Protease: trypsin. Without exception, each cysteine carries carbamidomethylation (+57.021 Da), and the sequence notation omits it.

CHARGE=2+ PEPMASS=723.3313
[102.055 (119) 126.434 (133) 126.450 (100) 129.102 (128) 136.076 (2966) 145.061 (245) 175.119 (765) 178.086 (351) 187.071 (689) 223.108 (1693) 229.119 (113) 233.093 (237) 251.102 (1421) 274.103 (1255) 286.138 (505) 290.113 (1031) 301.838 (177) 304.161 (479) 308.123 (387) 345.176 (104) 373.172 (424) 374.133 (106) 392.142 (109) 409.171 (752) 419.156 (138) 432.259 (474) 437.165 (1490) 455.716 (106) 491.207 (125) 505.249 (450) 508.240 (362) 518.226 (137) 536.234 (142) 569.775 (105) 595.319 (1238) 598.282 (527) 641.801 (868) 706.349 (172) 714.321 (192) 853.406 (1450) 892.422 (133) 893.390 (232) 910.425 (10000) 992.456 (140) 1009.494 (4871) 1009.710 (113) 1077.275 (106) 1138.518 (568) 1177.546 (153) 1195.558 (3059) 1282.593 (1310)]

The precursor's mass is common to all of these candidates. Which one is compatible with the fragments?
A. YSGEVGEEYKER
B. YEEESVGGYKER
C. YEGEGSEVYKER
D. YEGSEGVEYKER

Option: A; peptide: YSGEVGEEYKER. Per candidate, the matched b and y ions number 18 for A, 6 for B, 6 for C and 9 for D.

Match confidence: confident, 99%
Interpreted peaks:
m/z 910.425: y7
m/z 1009.494: y8
m/z 1195.558: y10
m/z 136.076: imm(Y)
m/z 223.108: a2
m/z 437.165: b4
m/z 853.406: y6
m/z 251.102: b2
m/z 1282.593: y11
m/z 274.103: internal-SGE
m/z 595.319: y4
m/z 290.113: b3-H2O
m/z 641.801: y11++
m/z 175.119: y1
m/z 409.171: a4
m/z 187.071: internal-GE
m/z 598.282: y10++
m/z 286.138: internal-GEV
m/z 304.161: y2
m/z 432.259: y3
m/z 505.249: y8++
m/z 373.172: internal-SGEV
m/z 308.123: b3
m/z 508.240: a5
m/z 145.061: internal-SG
m/z 233.093: b2-H2O
m/z 893.390: y7-NH3
m/z 714.321: parent-H2O++
m/z 706.349: y5-H2O
m/z 1177.546: y10-H2O
m/z 536.234: b5
m/z 419.156: b4-H2O
m/z 518.226: b5-H2O
m/z 892.422: y7-H2O
m/z 102.055: imm(E)
m/z 229.119: internal-EV
m/z 455.716: y7++
m/z 569.775: y9++